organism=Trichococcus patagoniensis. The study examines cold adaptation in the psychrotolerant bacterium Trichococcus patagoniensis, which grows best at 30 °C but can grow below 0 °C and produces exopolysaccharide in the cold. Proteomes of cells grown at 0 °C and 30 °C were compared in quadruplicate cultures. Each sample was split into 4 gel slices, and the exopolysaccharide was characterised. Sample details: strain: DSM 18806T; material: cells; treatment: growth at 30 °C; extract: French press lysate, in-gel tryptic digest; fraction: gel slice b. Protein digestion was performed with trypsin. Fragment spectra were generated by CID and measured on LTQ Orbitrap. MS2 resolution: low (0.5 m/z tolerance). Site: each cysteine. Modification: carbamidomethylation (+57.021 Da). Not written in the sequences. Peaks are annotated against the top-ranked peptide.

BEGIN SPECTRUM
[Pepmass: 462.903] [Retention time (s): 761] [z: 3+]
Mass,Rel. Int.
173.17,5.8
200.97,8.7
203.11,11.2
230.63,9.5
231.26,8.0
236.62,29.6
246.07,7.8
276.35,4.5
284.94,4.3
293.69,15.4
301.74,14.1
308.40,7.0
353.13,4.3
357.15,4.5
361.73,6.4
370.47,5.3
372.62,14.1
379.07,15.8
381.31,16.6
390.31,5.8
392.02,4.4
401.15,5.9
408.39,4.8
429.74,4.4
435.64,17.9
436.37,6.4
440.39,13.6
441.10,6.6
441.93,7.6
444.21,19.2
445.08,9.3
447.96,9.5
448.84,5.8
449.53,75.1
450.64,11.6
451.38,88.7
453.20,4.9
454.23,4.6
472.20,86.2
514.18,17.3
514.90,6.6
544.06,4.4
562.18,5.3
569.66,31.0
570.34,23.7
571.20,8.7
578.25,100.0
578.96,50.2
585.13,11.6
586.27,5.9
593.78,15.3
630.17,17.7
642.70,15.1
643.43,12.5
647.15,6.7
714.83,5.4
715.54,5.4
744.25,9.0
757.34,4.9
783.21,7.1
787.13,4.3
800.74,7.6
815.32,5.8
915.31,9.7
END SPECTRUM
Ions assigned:
173.17 a_2
200.97 b_2
236.62 y_4++
246.07 y_2
293.69 y_5++
357.15 y_3-H2O
372.62 b_7++
379.07 y_7++
401.15 b_8++
444.21 b_4
449.53 b_9-H2O++ or b_9-NH3++
472.20 y_4
514.18 b_5-NH3
593.78 y_11++
630.17 b_6
643.43 y_6
744.25 b_7
757.34 y_7
915.31 b_9
Sequence: SLKDSVNGNPEAR (prob. 99%)
PTMs: none; Elemental formula: C56H95N19O22; Matched intensity: 38%; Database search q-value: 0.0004; Species: Trichococcus patagoniensis; Order not shown by the fragments: S1-L2, K3-D4, S5-V6, P10-E11, A12-R13